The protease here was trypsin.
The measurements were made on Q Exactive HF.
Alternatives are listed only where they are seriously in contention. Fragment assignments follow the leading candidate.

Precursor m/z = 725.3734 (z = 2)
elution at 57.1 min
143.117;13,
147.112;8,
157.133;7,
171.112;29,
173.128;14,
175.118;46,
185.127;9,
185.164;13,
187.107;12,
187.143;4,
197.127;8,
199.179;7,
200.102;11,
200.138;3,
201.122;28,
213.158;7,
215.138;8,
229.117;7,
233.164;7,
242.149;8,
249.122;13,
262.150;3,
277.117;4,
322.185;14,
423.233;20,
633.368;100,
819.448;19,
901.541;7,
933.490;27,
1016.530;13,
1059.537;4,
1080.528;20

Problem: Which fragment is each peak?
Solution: 175.118 -> y1 +R, 322.185 -> y2 +F, 423.233 -> y3 +T, 633.368 -> y5 +PL, 819.448 -> y6 +W, 933.490 -> y7 +N, 1080.528 -> y8 +M[+15.9949], 171.112 -> b2 +VA, 242.149 -> b3 +A, 1016.530 -> y8-CH4SO, 143.117 -> a2, 187.143 -> internal LT-CO, 197.127 -> internal LT-H2O, 200.102 -> internal AQ, 215.138 -> internal LT, 249.122 -> internal TF

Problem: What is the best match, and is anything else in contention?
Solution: VAAQM[+15.9949]NWPLTFR
Chance of being right: 0.90
Other possibilities: nothing close

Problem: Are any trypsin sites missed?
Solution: Zero.

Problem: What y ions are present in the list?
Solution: y1, y2, y3, y5, y6, y7 and y8.

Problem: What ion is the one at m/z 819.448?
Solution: For m/z 819.448, the assignment is y6: the last 6 residues (WPLTFR), charge 1+.